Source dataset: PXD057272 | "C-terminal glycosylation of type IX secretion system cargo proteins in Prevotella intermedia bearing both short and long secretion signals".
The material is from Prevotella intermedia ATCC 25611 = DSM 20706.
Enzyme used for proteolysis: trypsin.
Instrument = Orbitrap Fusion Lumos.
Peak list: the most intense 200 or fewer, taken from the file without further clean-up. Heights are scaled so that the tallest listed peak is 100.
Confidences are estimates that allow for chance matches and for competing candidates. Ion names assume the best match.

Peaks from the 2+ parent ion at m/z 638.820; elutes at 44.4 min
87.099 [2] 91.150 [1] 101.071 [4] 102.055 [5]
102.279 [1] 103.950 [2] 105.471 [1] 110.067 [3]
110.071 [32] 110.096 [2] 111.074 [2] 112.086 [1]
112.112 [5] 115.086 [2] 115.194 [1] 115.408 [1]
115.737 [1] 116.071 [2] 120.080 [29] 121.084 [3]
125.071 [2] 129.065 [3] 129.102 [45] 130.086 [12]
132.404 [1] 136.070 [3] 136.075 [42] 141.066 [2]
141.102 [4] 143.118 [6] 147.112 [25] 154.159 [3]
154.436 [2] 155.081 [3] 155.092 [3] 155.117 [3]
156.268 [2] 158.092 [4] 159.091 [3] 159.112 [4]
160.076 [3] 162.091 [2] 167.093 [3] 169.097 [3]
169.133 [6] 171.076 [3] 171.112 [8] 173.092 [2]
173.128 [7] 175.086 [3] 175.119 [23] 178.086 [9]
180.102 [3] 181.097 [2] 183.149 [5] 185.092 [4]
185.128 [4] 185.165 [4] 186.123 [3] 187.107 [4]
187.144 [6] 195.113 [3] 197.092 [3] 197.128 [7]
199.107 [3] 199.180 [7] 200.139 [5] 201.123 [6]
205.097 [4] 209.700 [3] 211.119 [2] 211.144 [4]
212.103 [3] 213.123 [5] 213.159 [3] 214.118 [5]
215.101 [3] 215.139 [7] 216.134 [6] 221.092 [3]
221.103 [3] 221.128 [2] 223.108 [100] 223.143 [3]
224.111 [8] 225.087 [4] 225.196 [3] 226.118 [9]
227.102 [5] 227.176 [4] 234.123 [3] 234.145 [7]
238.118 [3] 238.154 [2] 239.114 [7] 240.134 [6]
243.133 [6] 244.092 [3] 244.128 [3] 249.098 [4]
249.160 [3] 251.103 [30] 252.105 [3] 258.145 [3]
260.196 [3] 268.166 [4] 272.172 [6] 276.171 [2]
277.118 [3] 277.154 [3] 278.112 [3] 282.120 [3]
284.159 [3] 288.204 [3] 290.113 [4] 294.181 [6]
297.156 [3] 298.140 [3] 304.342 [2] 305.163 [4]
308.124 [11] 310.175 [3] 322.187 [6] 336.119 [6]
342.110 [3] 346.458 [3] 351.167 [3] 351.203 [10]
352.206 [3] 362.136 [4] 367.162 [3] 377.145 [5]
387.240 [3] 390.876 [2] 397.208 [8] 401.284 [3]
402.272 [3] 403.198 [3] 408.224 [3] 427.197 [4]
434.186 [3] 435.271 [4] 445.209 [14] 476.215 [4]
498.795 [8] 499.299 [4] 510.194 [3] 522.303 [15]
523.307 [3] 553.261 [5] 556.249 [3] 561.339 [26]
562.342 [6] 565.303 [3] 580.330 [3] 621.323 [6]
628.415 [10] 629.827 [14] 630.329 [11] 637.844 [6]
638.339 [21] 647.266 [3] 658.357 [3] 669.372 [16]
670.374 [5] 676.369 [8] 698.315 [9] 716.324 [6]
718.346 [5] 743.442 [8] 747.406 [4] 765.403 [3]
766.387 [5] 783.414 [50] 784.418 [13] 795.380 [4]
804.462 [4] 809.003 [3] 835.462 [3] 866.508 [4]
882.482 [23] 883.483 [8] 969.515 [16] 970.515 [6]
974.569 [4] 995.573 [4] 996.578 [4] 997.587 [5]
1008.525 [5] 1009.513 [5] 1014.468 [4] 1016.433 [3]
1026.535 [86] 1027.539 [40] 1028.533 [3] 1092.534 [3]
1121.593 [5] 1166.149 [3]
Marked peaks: 175.119 y1 +R | 322.187 y2 +F | 435.271 y3 +I | 522.303 y4 +S | 669.372 y5 +F | 783.414 y6 +N | 882.482 y7 +V | 969.515 y8 +S | 1026.535 y9 +G | 251.103 b2 +SY | 308.124 b3 +G | 158.092 y1-17 | 305.163 y2-17 | 765.403 y6-18 | 766.387 y6-17 | 1008.525 y9-18 | 1009.513 y9-17 | 290.113 b3-18 | 377.145 b4-18 | 476.215 b5-18 | 223.108 a2 | 159.112 internal SV-28 | 169.097 internal SV-18 | 173.128 internal SI-28 | 186.123 internal VN-28 | 187.107 internal SV | 201.123 internal SI | 214.118 internal VN | 221.092 internal YG | 226.118 internal GSV-18 | 244.128 internal GSV | 112.086 imm(R-17) | 120.080 imm(F) | 136.075 imm(Y) | 121.084 imm(F) M+1 | 224.111 a2 M+1 | 252.105 b2 M+1 | 523.307 y4 M+1 | 670.374 y5 M+1 | 784.418 y6 M+1 | 883.483 y7 M+1 | 970.515 y8 M+1 | 1027.539 y9 M+1 | 1028.533 y9 M+2
Assignment: SYGSVNFSIFR (prob. 99%)
Modifications: none; Molecular formula: C59H85N15O17; Intensity explained: 46%; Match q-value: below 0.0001; Measured neutral mass: 1275.625 Da